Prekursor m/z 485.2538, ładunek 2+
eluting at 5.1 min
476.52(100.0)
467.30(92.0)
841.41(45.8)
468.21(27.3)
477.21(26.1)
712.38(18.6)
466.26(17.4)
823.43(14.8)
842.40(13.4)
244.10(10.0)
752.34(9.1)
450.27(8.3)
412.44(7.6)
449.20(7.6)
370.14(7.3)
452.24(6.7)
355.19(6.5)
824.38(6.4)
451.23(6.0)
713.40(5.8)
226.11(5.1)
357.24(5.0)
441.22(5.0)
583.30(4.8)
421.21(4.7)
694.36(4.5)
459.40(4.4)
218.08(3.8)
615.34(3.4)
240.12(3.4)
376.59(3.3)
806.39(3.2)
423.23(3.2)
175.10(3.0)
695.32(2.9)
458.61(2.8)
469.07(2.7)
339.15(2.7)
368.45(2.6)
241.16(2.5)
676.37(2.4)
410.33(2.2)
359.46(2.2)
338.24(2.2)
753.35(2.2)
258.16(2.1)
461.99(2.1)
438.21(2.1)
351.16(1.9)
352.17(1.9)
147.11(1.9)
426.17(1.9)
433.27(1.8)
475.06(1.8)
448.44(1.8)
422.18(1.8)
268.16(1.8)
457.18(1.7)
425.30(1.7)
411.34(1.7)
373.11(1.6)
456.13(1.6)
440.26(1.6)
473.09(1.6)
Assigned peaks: 476.52 parent-H2O++, 467.30 y_4-NH3, 841.41 y_7, 477.21 parent-NH3++, 712.38 y_6, 466.26 y_4-H2O, 823.43 b_7, 842.40 y_7 iso1, 244.10 b_4++, 752.34 b_6, 370.14 b_3-NH3, 355.19 y_3, 713.40 y_6 iso1, 583.30 y_5, 421.21 y_7++, 694.36 y_6-H2O, 218.08 y_2, 615.34 b_5, 240.12 b_2-H2O, 806.39 b_7-NH3, 338.24 y_3-NH3, 753.35 b_6 iso1, 258.16 b_2, 147.11 y_1
Suggested sequence: KEEVEHAK 99%
PTMs: none | Cleavages seen: 7 of 7 | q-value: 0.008 | Taxon: Butyrivibrio fibrisolvens | Order not shown by the fragments: none

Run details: Cell pellets sonicated, proteins separated by SDS-PAGE with in-gel digestion, or S-Trap plus basic pH reversed-phase fractionation for pairwise pellets; supernatants enriched with StrataClean beads then gel. C18 nanoLC, CID data-dependent MS/MS on LTQ Orbitrap, Velos Pro or Elite. Sample conditions: medium: YCFA medium. For digestion, trypsin was used. Fragmentation = CID. Fragment tolerance: 0.5 m/z.